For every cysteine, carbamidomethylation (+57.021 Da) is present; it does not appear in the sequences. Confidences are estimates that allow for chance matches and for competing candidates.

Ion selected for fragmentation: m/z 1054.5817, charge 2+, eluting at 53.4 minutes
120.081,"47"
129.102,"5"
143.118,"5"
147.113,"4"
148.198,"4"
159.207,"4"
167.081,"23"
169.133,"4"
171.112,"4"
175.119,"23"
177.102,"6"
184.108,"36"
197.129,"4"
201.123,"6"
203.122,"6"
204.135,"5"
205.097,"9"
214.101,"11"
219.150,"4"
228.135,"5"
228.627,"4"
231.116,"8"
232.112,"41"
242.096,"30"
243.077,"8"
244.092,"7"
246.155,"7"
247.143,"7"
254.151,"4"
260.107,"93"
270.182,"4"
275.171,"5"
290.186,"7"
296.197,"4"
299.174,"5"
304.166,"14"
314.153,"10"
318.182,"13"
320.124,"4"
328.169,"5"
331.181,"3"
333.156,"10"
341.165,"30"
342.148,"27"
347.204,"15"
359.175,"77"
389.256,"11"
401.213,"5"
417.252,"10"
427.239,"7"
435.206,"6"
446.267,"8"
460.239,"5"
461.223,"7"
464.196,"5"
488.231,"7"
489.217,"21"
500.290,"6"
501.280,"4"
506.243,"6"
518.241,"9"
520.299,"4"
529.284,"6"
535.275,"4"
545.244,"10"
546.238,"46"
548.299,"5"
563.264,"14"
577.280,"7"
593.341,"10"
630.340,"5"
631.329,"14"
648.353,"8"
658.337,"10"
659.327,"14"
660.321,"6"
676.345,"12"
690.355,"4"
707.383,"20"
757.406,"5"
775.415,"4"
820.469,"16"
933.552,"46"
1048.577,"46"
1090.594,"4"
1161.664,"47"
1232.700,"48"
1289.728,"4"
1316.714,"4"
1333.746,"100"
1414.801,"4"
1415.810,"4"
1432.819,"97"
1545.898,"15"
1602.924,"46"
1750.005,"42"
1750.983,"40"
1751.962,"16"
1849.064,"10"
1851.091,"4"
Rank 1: QMVFGIVTAIDLLNFVTAR [99%]
Precursor error: -0.5 ppm
Intensity explained: 74%
Cleavages seen: 16 of 18
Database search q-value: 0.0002
From protein: Cystathionine beta-synthase (CBS, A0A8V0Y6C9)
Position in protein: 555-573
Neutral mass: 2107.149 Da
Order not shown by the fragments: Q1-M2, F15-V16
Interpreted peaks: 1333.75 = y12; 1432.82 = y13; 260.11 = b2; 359.18 = b3; 1232.70 = y11; 1161.66 = y10; 120.08 = imm F; 1048.58 = y9; 546.24 = b5-NH3; 933.55 = y8; 1602.92 = y15; 232.11 = a2; 341.17 = b3-H2O; 242.10 = b2-H2O; 342.15 = b3-NH3; 175.12 = y1; 489.22 = b4-NH3; 707.38 = y6; 820.47 = y7; 347.20 = y3; 1545.90 = y14; 659.33 = b6-NH3; 304.17 = VFG internal; 563.26 = b5; 318.18 = FGI internal; 676.35 = b6; 1849.06 = y17; 658.34 = b6-H2O; 593.34 = y5; 417.25 = VFGI internal; 205.10 = FG internal; 243.08 = b2-NH3; 648.35 = a6; 231.12 = MV internal; 488.23 = b4-H2O; 246.16 = y2; 247.14 = VF internal; 203.12 = MV-CO internal; 506.24 = b4; 201.12 = VT internal; 177.10 = FG-CO internal; 435.21 = MVFG internal; 757.41 = b7-H2O; 143.12 = GI-CO internal; 228.14 = LN internal; 1415.81 = y13-H2O isotope; 690.36 = y6-NH3; 219.15 = VF-CO internal; 171.11 = GI internal; 1316.71 = y12-NH3; 1414.80 = y13-H2O; 775.42 = b7; 270.18 = GIV internal; 331.18 = a3

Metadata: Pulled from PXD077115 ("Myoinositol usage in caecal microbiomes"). The specimen is from Gallus gallus. The sample: material: enrichment culture cell pellet from caecal digesta; treatment: 13C-labelled myo-inositol, 1 mM; dose: 1 mM; time: 8 hour incubation; medium: anaerobic minimal medium, 39 °C. Proteolytic enzyme: trypsin. Instrument: Q Exactive HF; fragmentation: HCD.